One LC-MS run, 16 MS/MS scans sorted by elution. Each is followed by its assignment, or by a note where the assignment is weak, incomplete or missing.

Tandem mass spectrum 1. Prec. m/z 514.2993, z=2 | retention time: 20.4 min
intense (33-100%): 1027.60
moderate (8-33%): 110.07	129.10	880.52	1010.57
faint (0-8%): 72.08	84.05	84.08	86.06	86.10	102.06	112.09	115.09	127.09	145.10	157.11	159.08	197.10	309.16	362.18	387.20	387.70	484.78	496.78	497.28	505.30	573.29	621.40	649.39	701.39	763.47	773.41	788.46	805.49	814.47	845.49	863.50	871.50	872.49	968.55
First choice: RGIKGHRGF, probability 0.90
Interpreted peaks:
573.29  y5
701.39  y6
814.47  y7
871.50  y8
649.39  b6
805.49  b7
362.18  y3-NH3
197.10  b2-NH3
788.46  b7-NH3
845.49  b8-NH3
621.40  a6
505.30  precursor-H2O++
1027.60  precursor
84.08  immonium K-NH3
86.10  immonium L/I
110.07  immonium H
112.09  immonium R-NH3

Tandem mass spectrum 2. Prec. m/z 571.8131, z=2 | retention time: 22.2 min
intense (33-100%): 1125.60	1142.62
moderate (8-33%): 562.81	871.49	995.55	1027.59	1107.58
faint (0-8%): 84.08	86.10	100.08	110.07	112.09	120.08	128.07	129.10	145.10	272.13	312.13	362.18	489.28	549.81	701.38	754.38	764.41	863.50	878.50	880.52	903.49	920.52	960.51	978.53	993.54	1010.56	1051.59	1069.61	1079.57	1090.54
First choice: DRGIKGHRGF, probability 0.99
Interpreted peaks:
701.38  y6
871.49  y8
1027.59  y9
272.13  b2
764.41  b7
920.52  b8
489.28  b9++
362.18  y3-NH3
1010.56  y9-NH3
312.13  b3-NH3
903.49  b8-NH3
960.51  b9-NH3
562.81  precursor-H2O++
1142.62  precursor
84.08  immonium K-NH3
86.10  immonium L/I
110.07  immonium H
112.09  immonium R-NH3
120.08  immonium F

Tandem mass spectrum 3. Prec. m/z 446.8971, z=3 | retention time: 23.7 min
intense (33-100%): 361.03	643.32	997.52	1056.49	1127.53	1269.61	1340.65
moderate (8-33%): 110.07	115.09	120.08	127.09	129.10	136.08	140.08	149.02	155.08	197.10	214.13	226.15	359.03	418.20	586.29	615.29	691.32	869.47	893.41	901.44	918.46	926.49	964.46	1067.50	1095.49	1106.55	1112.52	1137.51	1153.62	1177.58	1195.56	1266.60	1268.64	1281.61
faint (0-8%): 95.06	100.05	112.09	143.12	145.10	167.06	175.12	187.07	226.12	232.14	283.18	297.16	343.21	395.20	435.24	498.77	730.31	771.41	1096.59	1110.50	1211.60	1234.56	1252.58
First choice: ADGVAGPKGPAGERG, probability 0.90
Interpreted peaks:
232.14  y2
418.20  y4
586.29  y6
643.32  y7
771.41  y8
498.77  y11++
187.07  b2
214.13  y2-H2O
112.09  immonium R-NH3

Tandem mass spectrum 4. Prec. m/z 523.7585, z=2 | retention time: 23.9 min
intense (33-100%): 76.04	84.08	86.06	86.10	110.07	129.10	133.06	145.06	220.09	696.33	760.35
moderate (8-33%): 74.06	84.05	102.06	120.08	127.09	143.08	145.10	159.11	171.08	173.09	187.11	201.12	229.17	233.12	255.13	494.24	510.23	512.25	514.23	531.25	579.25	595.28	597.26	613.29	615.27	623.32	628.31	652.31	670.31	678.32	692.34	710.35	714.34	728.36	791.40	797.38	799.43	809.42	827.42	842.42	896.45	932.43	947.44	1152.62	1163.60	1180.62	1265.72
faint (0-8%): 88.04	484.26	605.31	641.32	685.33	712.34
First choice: VSTSHTTISGG, probability 0.99
Interpreted peaks:
76.04  y1
133.06  y2
220.09  y3
947.44  y10
187.11  b2
512.25  b5
613.29  b6
714.34  b7
494.24  b5-H2O
595.28  b6-H2O
696.33  b7-H2O
809.42  b8-H2O
896.45  b9-H2O
159.11  a2
145.06  internal-SG
201.12  internal-IS
74.06  immonium T
86.10  immonium L/I
110.07  immonium H

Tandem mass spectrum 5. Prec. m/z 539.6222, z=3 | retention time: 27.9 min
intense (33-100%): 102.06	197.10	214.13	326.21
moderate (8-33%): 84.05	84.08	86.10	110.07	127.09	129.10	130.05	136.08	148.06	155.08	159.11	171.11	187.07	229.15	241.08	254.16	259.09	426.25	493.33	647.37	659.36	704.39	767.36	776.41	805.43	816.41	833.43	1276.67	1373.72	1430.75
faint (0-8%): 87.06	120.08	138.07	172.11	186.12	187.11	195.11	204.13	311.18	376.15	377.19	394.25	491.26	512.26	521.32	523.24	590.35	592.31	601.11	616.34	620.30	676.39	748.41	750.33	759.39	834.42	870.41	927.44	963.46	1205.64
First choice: SVGPAGPRGPAGPSGPAGK, probability 0.90
Interpreted peaks:
204.13  y2
1205.64  y14
1276.67  y15
1430.75  y17
187.11  b2
129.10  y1-H2O
186.12  y2-H2O
704.39  b8-H2O
159.11  a2
84.08  immonium K-NH3

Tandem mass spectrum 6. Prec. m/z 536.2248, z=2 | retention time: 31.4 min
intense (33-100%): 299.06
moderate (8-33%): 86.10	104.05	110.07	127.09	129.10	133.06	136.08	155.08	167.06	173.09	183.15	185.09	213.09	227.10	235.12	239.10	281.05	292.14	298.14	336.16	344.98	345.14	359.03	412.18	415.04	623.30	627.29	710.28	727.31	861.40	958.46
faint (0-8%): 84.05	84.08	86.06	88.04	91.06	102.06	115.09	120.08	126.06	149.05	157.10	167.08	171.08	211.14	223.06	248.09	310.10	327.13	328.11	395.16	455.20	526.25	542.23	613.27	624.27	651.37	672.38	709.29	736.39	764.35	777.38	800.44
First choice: SPMPEANPDN, probability 0.98
Interpreted peaks:
133.06  y1
248.09  y2
345.14  y3
185.09  b2
542.23  b5
613.27  b6
727.31  b7
327.13  y3-H2O
328.11  y3-NH3
167.08  b2-H2O
709.29  b7-H2O
710.28  b7-NH3
157.10  a2
84.05  immonium E-H2O
88.04  immonium D
102.06  immonium E
104.05  immonium M

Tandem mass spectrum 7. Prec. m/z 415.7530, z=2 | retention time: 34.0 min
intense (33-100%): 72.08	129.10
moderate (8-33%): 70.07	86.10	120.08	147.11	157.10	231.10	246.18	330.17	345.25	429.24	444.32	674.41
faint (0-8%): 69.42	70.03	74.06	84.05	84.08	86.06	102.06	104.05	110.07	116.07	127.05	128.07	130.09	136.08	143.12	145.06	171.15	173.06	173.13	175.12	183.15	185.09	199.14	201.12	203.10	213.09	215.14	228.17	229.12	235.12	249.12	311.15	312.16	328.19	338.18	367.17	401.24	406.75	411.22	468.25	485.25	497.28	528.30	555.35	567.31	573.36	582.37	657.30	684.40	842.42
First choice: GVTEVVVK, probability 0.98
Interpreted peaks:
147.11  y1
246.18  y2
345.25  y3
444.32  y4
573.36  y5
674.41  y6
157.10  b2
684.40  b7
130.09  y1-NH3
228.17  y2-H2O
555.35  y5-H2O
468.25  b5-H2O
567.31  b6-H2O
129.10  a2
406.75  precursor-H2O++
171.15  internal-VV-CO
173.13  internal-VT-CO
199.14  internal-VV
201.12  internal-VT
203.10  internal-TE-CO
213.09  internal-TE-H2O
229.12  internal-EV
231.10  internal-TE
312.16  internal-VTE-H2O
328.19  internal-EVV
330.17  internal-VTE
429.24  internal-VTEV
72.08  immonium V
74.06  immonium T
84.05  immonium E-H2O
84.08  immonium K-NH3
102.06  immonium E

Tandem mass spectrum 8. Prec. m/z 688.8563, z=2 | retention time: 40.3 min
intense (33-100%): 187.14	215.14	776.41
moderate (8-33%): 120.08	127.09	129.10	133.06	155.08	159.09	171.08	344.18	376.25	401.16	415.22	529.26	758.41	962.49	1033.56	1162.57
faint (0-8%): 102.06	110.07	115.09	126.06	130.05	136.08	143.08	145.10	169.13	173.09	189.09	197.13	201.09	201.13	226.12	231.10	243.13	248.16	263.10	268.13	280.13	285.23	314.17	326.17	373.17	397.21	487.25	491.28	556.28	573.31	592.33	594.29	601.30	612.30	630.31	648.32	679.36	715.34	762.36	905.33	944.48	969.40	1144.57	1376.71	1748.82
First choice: TLEAWPSTDKTK, probability 0.99
Interpreted peaks:
248.16  y2
376.25  y3
491.28  y4
592.33  y5
679.36  y6
776.41  y7
962.49  y8
1162.57  y10
215.14  b2
344.18  b3
415.22  b4
601.30  b5
129.10  y1-H2O
758.41  y7-H2O
944.48  y8-H2O
1144.57  y10-H2O
197.13  b2-H2O
326.17  b3-H2O
397.21  b4-H2O
556.28  b10-H2O++
187.14  a2
573.31  a5
1376.71  precursor
171.08  internal-ST-H2O
173.09  internal-EA-CO
189.09  internal-ST
201.09  internal-EA
243.13  internal-LE
314.17  internal-LEA
401.16  internal-PSTD
529.26  internal-PSTDK
630.31  internal-PSTDKT
102.06  immonium E
159.09  immonium W

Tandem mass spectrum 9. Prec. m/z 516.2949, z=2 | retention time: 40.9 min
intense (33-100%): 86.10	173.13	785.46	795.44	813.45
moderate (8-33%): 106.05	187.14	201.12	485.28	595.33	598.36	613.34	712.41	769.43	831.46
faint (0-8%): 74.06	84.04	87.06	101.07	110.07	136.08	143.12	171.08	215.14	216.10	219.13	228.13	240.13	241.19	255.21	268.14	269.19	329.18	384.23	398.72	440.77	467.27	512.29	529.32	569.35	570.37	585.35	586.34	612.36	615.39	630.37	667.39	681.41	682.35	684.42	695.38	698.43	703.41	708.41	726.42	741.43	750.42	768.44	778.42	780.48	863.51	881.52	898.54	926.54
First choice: SLQRLNTLS, probability 0.99
Interpreted peaks:
106.05  y1
219.13  y2
703.41  y6
831.46  y7
201.12  b2
329.18  b3
485.28  b4
598.36  b5
712.41  b6
813.45  b7
926.54  b8
467.27  b4-H2O
695.38  b6-NH3
795.44  b7-H2O
398.72  b7-NH3++
173.13  a2
570.37  a5
684.42  a6
785.46  a7
898.54  a8
187.14  internal-TL-CO
215.14  internal-TL
216.10  internal-NT
228.13  internal-LN
512.29  internal-QRLN
74.06  immonium T
84.04  immonium Q-NH3
86.10  immonium L/I
87.06  immonium N
101.07  immonium Q

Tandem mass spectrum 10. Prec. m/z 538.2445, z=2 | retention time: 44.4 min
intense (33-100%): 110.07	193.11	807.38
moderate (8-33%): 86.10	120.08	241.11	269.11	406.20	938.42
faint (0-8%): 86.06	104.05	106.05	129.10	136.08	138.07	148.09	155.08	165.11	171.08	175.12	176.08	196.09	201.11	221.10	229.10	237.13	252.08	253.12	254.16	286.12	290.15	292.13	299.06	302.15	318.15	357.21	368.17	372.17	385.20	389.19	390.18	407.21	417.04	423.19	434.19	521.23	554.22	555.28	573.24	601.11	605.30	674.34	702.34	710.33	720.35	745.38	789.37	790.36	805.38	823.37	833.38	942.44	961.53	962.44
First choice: HMPRM[+15.9949]PGFS, probability 0.90 / HMPRMP[+15.9949]GFS, probability 0.05
The site of the modification is ambiguous.
Interpreted peaks (first sequence):
106.05  y1
253.12  y2
554.22  y5
710.33  y6
807.38  y7
938.42  y8
269.11  b2
823.37  b7
292.13  y3-H2O
789.37  y7-H2O
790.36  y7-NH3
605.30  b5-CH4SO
241.11  a2
155.08  internal-PG
201.11  internal-MP-CO
229.10  internal-MP
254.16  internal-PR
302.15  internal-PGF
385.20  internal-MPR
702.34  internal-PRM[+15.9949]PGF
104.05  immonium M
110.07  immonium H
120.08  immonium F

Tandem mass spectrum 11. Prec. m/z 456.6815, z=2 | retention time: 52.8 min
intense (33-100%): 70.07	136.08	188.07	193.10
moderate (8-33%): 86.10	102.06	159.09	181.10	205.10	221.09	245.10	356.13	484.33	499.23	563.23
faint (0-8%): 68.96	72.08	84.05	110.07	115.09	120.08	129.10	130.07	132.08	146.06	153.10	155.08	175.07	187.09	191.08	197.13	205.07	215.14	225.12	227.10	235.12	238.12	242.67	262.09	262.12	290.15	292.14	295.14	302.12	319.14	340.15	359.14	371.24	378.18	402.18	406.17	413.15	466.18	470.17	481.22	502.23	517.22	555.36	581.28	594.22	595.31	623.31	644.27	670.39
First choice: GYEPM[+15.9949]GGW, probability 0.98
Interpreted peaks:
205.10  y1
262.12  y2
319.14  y3
466.18  y4
563.23  y5
221.09  b2
594.22  b5
187.09  y1-H2O
402.18  y4-CH4SO
499.23  y5-CH4SO
644.27  b7-CH4SO
193.10  a2
205.07  internal-M[+15.9949]G
227.10  internal-EP
245.10  internal-PM[+15.9949]
262.09  internal-M[+15.9949]GG
302.12  internal-PM[+15.9949]G
359.14  internal-PM[+15.9949]GG
70.07  immonium P
84.05  immonium E-H2O
102.06  immonium E
136.08  immonium Y
159.09  immonium W

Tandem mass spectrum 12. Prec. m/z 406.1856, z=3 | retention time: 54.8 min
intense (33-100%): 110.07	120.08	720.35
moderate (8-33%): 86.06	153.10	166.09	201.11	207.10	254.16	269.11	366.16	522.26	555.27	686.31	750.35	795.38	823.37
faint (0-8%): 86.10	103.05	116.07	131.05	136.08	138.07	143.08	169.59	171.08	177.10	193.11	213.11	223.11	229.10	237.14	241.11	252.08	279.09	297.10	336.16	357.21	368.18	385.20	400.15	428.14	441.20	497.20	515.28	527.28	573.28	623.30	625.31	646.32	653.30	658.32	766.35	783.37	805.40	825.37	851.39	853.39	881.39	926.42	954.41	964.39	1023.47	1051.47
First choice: PMHMPRMP[+15.9949]GF, probability 0.80 / PMHMPRM[+15.9949]PGF, probability 0.20
The site of the modification is ambiguous.
Interpreted peaks (first sequence):
166.09  y1
223.11  y2
336.16  y3
623.30  y5
720.35  y6
851.39  y7
229.10  b2
366.16  b3
497.20  b4
750.35  b6
881.39  b7
441.20  b7++
1051.47  b9
201.11  a2
1023.47  a9
143.08  internal-P[+15.9949]G-CO
171.08  internal-P[+15.9949]G
241.11  internal-MH-CO
254.16  internal-PR
269.11  internal-MH
385.20  internal-MPR
400.15  internal-MHM
522.26  internal-HMPR
555.27  internal-PRMP[+15.9949]G
110.07  immonium H
120.08  immonium F

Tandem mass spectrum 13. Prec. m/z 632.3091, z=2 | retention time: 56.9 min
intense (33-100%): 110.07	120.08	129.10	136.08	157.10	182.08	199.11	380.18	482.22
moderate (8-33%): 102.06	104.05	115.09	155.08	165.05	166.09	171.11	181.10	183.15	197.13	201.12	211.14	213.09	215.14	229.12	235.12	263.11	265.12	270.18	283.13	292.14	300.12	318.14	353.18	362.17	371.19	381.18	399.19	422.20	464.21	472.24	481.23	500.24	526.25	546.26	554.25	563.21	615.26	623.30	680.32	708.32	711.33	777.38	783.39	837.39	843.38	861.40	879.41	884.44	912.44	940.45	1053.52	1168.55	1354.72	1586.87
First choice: GVLDPDSVTPTY, probability 0.98
Interpreted peaks:
182.08  y1
283.13  y2
380.18  y3
481.23  y4
879.41  y8
157.10  b2
270.18  b3
783.39  b8
884.44  b9
265.12  y2-H2O
362.17  y3-H2O
861.40  y8-H2O
129.10  a2
623.30  precursor-H2O++
300.12  internal-PDS
399.19  internal-PDSV
500.24  internal-PDSVT
136.08  immonium Y

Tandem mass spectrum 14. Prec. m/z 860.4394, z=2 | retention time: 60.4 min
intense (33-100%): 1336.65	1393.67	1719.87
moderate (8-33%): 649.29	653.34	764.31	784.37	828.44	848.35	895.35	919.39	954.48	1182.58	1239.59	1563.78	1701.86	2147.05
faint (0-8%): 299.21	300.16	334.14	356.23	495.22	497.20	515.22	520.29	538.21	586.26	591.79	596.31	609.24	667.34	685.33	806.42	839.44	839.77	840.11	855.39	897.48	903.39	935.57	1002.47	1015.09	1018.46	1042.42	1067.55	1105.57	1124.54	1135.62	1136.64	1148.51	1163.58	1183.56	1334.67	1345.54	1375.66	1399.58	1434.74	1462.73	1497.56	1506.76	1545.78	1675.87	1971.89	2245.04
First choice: GVGLGPGPMGLMGPRGPP[+15.9949]G, probability 0.90 / GVGLGPGPMGLMGPRGP[+15.9949]PG, probability 0.05
The site of the modification is ambiguous.
Interpreted peaks (first sequence):
596.31  y6
653.34  y7
784.37  y8
954.48  y10
1182.58  y12
591.79  y12++
1239.59  y13
1336.65  y14
1393.67  y15
1506.76  y16
1563.78  y17
1434.74  b16
520.29  b7-H2O
1719.87  precursor

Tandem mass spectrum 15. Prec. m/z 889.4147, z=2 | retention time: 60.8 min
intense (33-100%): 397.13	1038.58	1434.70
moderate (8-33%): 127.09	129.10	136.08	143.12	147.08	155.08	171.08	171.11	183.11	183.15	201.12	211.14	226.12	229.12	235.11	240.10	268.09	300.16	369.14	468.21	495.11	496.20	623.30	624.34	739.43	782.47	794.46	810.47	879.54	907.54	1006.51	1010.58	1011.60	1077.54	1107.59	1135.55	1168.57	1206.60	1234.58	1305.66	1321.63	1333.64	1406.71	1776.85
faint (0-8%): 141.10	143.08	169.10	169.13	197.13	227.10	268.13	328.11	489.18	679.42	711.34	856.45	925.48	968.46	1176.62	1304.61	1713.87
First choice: no confident match

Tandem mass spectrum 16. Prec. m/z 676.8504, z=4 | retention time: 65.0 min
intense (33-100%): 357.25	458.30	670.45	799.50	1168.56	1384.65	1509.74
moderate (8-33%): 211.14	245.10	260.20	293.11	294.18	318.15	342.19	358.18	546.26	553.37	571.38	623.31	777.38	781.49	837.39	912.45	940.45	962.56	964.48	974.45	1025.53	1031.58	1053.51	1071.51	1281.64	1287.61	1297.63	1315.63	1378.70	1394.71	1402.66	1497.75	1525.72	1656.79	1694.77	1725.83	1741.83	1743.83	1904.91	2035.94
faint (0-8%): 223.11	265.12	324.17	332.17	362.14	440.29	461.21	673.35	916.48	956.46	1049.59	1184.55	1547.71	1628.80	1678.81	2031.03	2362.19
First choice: MPLPPHPGHPGYINFSYEVLTPLK, probability 0.90
Interpreted peaks:
260.20  y2
357.25  y3
458.30  y4
571.38  y5
670.45  y6
799.50  y7
962.56  y8
1049.59  y9
342.19  b3
673.35  b6
964.48  b9
1394.71  b13
440.29  y4-H2O
553.37  y5-H2O
781.49  y7-H2O
1031.58  y9-H2O
324.17  b3-H2O
1725.83  b16-NH3
211.14  internal-PL
265.12  internal-YE-CO
293.11  internal-YE
318.15  internal-PGY
332.17  internal-PPH
623.31  internal-PPHPGH

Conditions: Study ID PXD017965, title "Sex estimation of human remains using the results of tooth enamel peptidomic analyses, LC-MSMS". Derived from Homo sapiens. Sample details: material: tooth enamel (archaeological remains). The workflow contained no protease digestion step. Data were collected on Q Exactive.